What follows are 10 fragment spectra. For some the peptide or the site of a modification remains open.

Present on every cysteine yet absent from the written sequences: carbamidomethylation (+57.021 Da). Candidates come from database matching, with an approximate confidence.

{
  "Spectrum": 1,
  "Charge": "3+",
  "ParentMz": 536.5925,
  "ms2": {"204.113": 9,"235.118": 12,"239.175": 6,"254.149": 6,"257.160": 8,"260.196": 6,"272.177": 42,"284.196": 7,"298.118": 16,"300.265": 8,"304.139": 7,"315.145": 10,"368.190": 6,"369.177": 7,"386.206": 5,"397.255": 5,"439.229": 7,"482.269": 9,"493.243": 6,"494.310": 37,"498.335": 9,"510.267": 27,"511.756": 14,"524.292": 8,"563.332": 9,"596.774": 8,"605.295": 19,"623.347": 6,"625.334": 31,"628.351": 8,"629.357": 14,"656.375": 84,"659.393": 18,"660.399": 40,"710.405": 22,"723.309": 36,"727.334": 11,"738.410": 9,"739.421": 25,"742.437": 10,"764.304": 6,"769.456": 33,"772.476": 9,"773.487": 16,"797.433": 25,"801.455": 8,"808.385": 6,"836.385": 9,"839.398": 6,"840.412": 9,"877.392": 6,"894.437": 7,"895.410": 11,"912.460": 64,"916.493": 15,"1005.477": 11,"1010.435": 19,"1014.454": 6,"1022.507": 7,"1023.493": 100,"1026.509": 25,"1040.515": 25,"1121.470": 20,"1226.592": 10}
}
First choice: AVLWQDSFS(ph)PHLK, firm, 99%
Error: +0.7 ppm
Cleavages seen: 7 of 12
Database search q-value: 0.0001
Measured neutral mass: 1606.756 Da
Fragment ions: 260.20 (y2), 397.26 (y3), 494.31 (y4), 808.39 (y6), 895.41 (y7), 1010.44 (y8), 284.20 (b3), 563.33 (y5-H3PO4), 710.41 (y6-H3PO4), 797.43 (y7-H3PO4), 877.39 (y7-H2O), 912.46 (y8-H3PO4), 1040.52 (y9-H3PO4), 1121.47 (y9-NH3), 1226.59 (y10-H3PO4)

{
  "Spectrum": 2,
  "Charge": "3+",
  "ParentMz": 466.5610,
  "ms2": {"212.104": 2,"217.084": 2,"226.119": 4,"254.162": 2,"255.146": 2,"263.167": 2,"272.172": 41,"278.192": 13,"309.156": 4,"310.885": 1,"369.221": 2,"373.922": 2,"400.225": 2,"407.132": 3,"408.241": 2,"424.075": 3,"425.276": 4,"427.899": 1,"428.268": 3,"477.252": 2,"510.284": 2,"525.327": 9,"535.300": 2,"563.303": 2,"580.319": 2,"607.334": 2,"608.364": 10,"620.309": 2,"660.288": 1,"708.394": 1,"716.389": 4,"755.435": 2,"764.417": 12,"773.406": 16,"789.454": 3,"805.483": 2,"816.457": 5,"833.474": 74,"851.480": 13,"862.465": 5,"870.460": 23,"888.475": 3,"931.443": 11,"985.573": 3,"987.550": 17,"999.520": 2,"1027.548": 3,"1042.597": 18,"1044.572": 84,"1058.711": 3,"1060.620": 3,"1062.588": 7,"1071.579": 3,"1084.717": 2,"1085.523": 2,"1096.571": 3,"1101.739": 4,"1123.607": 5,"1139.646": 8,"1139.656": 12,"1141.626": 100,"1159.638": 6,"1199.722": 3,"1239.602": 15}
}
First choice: T(ph)GAISTARWAGAR, fair, 80%; alternatively TGAIS(ph)TARWAGAR, speculative, 10%
Measured neutral mass: 1396.661 Da
Fragment ions under the best match: 716.39 (y6), 888.48 (y8), 1159.64 (y11), 580.32 (y11^2), 870.46 (y8-H2O), 1071.58 (y10-NH3), 1141.63 (y11-H2O), 212.10 (b3-H3PO4), 563.30 (b12-H3PO4^2)

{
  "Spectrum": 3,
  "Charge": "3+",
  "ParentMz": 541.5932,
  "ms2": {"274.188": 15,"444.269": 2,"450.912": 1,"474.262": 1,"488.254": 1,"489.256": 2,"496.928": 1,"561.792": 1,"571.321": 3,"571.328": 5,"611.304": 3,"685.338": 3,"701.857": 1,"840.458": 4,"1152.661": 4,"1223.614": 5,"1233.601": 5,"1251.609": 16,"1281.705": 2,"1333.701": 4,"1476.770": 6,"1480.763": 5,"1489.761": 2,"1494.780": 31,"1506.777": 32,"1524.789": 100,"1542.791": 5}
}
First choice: S(ph)SSERRPATPAEVR, tentative, 50%; alternatively SS(ph)SERRPATPAEVR, speculative, 25%; alternatively SSS(ph)ERRPATPAEVR, speculative, 25%
Measured neutral mass: 1621.758 Da
Fragment ions under the best match: 274.19 (y2), 571.32 (y5), 840.46 (y8), 1152.66 (y10), 1281.71 (y11), 685.34 (b6-H3PO4), 561.79 (b11-H3PO4^2), 1251.61 (b12-H3PO4)

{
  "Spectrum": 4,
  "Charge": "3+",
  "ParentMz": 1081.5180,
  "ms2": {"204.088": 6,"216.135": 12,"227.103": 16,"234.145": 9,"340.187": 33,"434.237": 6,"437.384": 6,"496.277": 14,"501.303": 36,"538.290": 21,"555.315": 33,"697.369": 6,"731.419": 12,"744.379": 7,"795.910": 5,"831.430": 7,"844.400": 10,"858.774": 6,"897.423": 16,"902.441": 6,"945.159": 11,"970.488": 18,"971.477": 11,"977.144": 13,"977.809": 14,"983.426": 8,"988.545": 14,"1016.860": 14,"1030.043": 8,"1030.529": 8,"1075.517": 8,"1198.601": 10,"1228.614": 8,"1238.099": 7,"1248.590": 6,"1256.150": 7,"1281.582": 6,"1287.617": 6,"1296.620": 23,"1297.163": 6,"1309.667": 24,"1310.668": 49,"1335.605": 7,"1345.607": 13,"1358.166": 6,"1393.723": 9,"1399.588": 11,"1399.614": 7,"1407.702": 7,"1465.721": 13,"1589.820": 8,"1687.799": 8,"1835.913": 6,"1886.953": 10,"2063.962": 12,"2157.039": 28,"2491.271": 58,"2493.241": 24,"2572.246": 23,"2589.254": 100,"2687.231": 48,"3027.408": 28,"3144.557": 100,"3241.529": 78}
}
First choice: SKPELPPGLS(ph)PEATAPVT(ph)PSRPEGGEPGLSK, good, 90%
Error: +0.4 ppm
Cleavages seen: 9 of 30
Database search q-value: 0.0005
Measured neutral mass: 3241.532 Da
Fragment ions: 234.15 (y2), 501.30 (y5), 744.38 (y8), 970.49 (y10), 1310.67 (y13), 1687.80 (y16), 844.40 (y16^2), 2157.04 (y21), 3027.41 (y29), 216.14 (b2), 555.32 (b5), 1393.72 (y14-H3PO4), 1589.82 (y16-H3PO4), 1335.61 (y26-H2O^2), 538.29 (b5-NH3), 731.42 (b7-H2O), 988.55 (b10-H3PO4), 1075.52 (prec-H2O^3), 340.19 (PEL internal)

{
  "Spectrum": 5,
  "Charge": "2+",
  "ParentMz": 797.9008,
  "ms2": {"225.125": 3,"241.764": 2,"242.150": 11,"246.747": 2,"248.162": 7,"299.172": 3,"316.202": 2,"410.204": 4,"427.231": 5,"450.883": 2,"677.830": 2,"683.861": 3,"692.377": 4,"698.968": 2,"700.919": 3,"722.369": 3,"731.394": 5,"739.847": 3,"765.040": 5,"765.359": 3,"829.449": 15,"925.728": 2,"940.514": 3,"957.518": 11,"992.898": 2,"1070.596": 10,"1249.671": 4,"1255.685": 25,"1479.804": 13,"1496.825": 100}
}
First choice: LQGQLQGGS(ph)REITK, firm, 98%
Error: -0.3 ppm
Cleavages seen: 4 of 13
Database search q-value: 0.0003
Measured neutral mass: 1593.787 Da
Fragment ions: 248.16 (y2), 242.15 (b2), 299.17 (b3), 427.23 (b4), 829.45 (y8-H3PO4), 957.52 (y9-H3PO4), 1070.60 (y10-H3PO4), 1255.69 (y12-H3PO4), 692.38 (y13-H3PO4^2), 225.13 (b2-NH3), 410.20 (b4-NH3), 1249.67 (b12-H3PO4)

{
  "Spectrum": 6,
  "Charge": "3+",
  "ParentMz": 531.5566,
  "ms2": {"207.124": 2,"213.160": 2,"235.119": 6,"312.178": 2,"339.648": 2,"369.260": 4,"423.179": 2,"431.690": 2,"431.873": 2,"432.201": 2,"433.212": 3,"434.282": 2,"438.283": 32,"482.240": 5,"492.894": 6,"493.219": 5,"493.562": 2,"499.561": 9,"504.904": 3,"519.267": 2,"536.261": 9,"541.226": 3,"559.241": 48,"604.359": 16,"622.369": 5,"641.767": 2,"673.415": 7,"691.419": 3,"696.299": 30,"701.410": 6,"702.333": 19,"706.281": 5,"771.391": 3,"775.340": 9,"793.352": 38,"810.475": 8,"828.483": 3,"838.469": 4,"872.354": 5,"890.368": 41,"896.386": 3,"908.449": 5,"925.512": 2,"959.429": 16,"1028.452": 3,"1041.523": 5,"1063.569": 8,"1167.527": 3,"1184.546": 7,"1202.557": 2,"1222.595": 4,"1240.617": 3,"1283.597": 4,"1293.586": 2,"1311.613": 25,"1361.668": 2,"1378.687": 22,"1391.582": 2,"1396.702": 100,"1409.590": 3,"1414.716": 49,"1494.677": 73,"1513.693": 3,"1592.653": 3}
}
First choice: LVRS(ph)PS(ph)PHSCHR, firm, 99%
Error: -0.0 ppm
Cleavages seen: 7 of 11
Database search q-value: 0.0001
Measured neutral mass: 1591.648 Da
Fragment ions: 312.18 (y2), 559.24 (y4), 696.30 (y5), 793.35 (y6), 213.16 (b2), 369.26 (b3), 536.26 (b4), 541.23 (y4-H2O), 339.65 (y5-H2O^2), 775.34 (y6-H2O), 431.69 (y7-H3PO4^2), 959.43 (y8-H3PO4), 641.77 (y10-H3PO4^2), 438.28 (b4-H3PO4), 702.33 (b6-H3PO4), 1592.65 (prec)

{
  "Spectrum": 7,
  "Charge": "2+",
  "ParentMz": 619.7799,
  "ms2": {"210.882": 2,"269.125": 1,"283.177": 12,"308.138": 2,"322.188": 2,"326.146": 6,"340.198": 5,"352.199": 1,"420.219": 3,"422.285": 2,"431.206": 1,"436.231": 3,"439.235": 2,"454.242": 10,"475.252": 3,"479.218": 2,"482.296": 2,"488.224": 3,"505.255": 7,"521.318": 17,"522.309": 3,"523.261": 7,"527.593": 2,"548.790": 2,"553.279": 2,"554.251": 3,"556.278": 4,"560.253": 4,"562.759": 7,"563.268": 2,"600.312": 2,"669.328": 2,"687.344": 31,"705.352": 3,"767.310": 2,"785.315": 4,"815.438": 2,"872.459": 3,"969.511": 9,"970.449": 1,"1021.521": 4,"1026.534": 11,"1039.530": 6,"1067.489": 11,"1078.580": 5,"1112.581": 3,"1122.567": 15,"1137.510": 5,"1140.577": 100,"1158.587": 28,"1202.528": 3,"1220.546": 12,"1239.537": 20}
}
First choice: GGGPGKS(ph)PTRGST, good, 95%
Error: +0.0 ppm
Cleavages seen: 8 of 12
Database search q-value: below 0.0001
Measured neutral mass: 1237.545 Da
Fragment ions: 420.22 (y4), 785.32 (y7), 1067.49 (y10), 562.76 (y11^2), 269.13 (b4), 326.15 (b5), 454.24 (b6), 488.22 (b10^2), 560.25 (b12^2), 600.31 (y6-H2O), 687.34 (y7-H3PO4), 767.31 (y7-H2O), 815.44 (y8-H3PO4), 872.46 (y9-H3PO4), 969.51 (y10-H3PO4), 1026.53 (y11-H3PO4), 554.25 (y11-NH3^2), 308.14 (b5-H2O), 436.23 (b6-H2O), 523.26 (b7-H3PO4), 439.24 (b10-H3PO4^2), 479.22 (b10-H2O^2), 1021.52 (b12-H3PO4), 283.18 (PGK internal), 340.20 (GPGK internal)

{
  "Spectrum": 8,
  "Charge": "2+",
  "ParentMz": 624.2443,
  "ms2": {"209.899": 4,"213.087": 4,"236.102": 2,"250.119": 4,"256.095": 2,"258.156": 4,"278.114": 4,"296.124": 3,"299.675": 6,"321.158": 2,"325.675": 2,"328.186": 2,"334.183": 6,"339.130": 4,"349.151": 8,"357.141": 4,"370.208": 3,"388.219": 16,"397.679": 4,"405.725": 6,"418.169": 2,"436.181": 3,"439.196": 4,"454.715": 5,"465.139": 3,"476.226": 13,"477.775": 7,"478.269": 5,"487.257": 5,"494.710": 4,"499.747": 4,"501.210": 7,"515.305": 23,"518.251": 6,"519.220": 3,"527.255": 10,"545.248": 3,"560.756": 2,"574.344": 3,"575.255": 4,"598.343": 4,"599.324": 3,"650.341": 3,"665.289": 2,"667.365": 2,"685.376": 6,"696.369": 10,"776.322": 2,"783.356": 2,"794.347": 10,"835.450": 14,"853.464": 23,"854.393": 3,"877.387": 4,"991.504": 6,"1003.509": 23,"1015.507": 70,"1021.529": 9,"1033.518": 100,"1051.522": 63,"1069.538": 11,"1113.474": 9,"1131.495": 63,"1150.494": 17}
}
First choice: (ac)-SS(ph)PAST(ph)PSRR, fair, 65%; alternatively (ac)-S(ph)SPAST(ph)PSRR, speculative, 15%; alternatively (ac)-SS(ph)PAS(ph)TPSRR, speculative, 5%
Measured neutral mass: 1246.474 Da
Fragment ions under the best match: 515.31 (y4), 783.36 (y6), 854.39 (y7), 476.23 (y8^2), 465.14 (b4), 598.34 (y5-H3PO4), 299.68 (y5-H3PO4^2), 685.38 (y6-H3PO4), 853.46 (y8-H3PO4), 296.12 (b3-H3PO4), 575.26 (prec-H3PO4^2)

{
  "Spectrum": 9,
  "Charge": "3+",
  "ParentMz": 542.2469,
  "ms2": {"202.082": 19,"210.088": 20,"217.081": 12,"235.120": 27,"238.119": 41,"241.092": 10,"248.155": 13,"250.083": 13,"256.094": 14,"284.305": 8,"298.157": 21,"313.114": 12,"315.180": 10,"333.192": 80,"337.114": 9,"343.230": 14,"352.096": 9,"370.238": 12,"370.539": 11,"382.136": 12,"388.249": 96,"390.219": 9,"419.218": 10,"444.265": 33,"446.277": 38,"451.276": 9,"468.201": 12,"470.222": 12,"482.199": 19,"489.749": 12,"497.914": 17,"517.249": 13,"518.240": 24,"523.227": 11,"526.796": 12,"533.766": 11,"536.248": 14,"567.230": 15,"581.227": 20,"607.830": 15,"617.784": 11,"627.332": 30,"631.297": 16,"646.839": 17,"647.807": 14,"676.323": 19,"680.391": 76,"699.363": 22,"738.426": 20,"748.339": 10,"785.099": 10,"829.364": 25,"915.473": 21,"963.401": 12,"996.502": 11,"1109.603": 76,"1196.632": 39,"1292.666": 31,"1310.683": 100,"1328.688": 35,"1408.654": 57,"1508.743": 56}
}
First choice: ESGGSGFRS(ph)PHLWK, firm, 99%
Error: -0.4 ppm
Cleavages seen: 7 of 13
Measured neutral mass: 1623.719 Da
Fragment ions: 333.19 (y2), 446.28 (y3), 680.39 (y5), 647.81 (y10^2), 676.32 (y11^2), 1408.65 (y12), 470.22 (y12^3), 748.34 (y13^2), 217.08 (b2), 315.18 (y2-H2O), 829.36 (y6-H2O), 526.80 (y8-H3PO4^2), 1109.60 (y9-H3PO4), 1196.63 (y10-H3PO4), 627.33 (y11-H3PO4^2), 1310.68 (y12-H3PO4), 699.36 (y13-H3PO4^2), 256.09 (b3-H2O), 313.11 (b4-H2O), 581.23 (b11-H2O^2), 536.25 (prec-H2O^3), 202.08 (SGG internal), 235.12 (PH internal)

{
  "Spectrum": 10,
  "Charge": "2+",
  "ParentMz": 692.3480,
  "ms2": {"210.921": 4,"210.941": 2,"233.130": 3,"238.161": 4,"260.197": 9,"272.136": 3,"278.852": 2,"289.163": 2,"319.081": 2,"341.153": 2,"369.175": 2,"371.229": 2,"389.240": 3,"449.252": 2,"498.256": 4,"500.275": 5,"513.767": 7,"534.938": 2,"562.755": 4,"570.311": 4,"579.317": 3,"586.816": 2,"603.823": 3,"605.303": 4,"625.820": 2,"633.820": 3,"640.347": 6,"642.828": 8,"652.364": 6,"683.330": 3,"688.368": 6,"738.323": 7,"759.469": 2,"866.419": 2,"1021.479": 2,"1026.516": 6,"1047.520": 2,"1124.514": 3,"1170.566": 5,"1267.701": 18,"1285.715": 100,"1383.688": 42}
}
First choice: RDS(ph)SVIKEEIK, tentative, 60%; alternatively RDSS(ph)VIKEEIK, tentative, 40%
Measured neutral mass: 1382.681 Da
Fragment ions under the best match: 260.20 (y2), 389.24 (y3), 759.47 (y6), 272.14 (b2), 738.32 (b6), 866.42 (b7), 1124.51 (b9), 562.76 (b9^2), 371.23 (y3-H2O), 500.28 (y4-H2O), 605.30 (y10-H2O^2), 341.15 (b3-H3PO4), 640.35 (b6-H3PO4), 449.25 (b8-H3PO4^2), 1026.52 (b9-H3PO4), 513.77 (b9-H3PO4^2), 570.31 (b10-H3PO4^2), 1383.69 (prec)

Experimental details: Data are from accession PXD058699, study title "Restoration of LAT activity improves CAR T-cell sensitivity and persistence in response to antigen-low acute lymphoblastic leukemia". The sample is from Homo sapiens. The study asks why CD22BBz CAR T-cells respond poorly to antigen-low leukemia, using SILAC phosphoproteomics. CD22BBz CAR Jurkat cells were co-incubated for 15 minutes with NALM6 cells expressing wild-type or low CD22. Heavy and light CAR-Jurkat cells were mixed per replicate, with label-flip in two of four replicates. The protease here was trypsin. The mass spectrometer used for acquisition was Q Exactive HF-X. The peak lists were processed by MaxQuant, which moves fragments of known charge to their 1+ m/z.